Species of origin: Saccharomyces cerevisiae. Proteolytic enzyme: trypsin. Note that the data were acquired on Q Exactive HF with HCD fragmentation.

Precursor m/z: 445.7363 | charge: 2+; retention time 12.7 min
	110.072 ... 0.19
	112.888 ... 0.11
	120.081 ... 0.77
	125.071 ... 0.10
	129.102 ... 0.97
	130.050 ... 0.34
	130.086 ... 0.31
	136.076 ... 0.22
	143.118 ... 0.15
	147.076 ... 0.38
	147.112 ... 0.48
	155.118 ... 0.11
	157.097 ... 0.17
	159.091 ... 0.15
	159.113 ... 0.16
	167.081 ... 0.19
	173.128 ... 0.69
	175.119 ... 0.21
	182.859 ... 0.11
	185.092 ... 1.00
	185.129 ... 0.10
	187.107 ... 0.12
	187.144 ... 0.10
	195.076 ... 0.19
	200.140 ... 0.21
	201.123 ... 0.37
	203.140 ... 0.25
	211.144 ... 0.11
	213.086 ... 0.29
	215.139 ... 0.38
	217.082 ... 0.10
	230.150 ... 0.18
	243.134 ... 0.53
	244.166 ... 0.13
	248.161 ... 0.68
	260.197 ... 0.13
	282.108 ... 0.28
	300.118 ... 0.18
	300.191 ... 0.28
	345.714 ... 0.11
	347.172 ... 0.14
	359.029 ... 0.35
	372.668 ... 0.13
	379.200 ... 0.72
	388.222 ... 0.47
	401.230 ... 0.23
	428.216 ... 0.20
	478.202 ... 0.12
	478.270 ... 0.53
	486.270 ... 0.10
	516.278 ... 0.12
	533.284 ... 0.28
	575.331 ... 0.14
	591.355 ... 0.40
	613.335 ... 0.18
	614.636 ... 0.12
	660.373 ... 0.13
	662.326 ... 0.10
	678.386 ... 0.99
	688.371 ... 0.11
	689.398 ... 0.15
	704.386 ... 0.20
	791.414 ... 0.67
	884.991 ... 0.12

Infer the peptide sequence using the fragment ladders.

Precursor: m/z 445.7363; charge: 2+; neutral mass: 889.458 Da.

y ladder, starting at 19.018 for water plus a proton, read from the C-terminus:
y1 147.112: +128.094 = K
y2 248.161: +101.049 = T
y3 379.200: +131.039 = M
y4 478.270: +99.070 = V
y5 591.355: +113.085 = L/I
y6 678.386: +87.031 = S
Intact peptide (MH+) less the final y ion: 212.08 = a gap consistent with D + P

b series (read from the N-terminus; start 1.007, a proton):
b2 213.086: +212.079 = a gap consistent with D + P
b3 300.118: +87.032 = S

These singly charged ions give only part of the sequence: [212.079 Da]SLVMTK. Any L could be I.

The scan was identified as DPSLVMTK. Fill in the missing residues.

212.079 = DP (calculated 212.080)
Whole peptide: calculated 889.458 Da, measured 889.458.

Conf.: 0.99
What each peak is: 129.102 is y1-H2O, 130.086 is y1-NH3, 147.112 is y1, 185.092 is a2, 195.076 is b2-H2O, 213.086 is b2, 230.150 is y2-H2O, 248.161 is y2, 282.108 is b3-H2O, 300.118 is b3, 300.191 is internal SLV, 379.200 is y3, 388.222 is y7 2+, 478.270 is y4, 591.355 is y5, 660.373 is y6-H2O, 678.386 is y6